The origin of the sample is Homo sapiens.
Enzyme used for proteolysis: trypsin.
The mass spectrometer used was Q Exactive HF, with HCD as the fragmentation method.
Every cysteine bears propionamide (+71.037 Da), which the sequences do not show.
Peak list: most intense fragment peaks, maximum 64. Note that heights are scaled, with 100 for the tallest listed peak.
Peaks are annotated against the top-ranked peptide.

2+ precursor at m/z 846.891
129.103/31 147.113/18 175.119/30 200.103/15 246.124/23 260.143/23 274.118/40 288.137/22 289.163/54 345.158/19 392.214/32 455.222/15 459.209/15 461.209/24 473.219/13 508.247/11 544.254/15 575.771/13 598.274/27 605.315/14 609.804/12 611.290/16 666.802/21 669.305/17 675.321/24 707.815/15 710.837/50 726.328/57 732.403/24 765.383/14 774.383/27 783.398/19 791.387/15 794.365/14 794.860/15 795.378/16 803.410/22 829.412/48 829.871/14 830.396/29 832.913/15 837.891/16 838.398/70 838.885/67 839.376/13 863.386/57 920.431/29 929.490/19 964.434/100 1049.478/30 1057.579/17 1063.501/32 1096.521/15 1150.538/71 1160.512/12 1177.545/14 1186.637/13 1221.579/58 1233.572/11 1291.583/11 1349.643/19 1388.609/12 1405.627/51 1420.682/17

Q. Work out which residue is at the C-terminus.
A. K, that is, lysine.

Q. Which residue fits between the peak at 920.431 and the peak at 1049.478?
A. The residue mass of glutamate (E) is 129.043, which matches the gap of 129.047.

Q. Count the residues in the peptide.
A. It contains 15 residues.

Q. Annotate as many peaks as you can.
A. 147.11 = y1, 392.21 = y4, 791.39 = y8, 920.43 = y9, 1049.48 = y10, 1177.55 = y11, 1291.58 = y12, 1405.63 = y13, 288.14 = b2, 129.10 = y1-H2O, 1160.51 = y11-NH3, 1388.61 = y13-NH3, 260.14 = a2

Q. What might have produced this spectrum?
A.
  LCNNQEENDAVSSAK (confidence 90%)

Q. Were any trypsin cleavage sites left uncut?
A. Zero missed sites.

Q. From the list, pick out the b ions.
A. b2.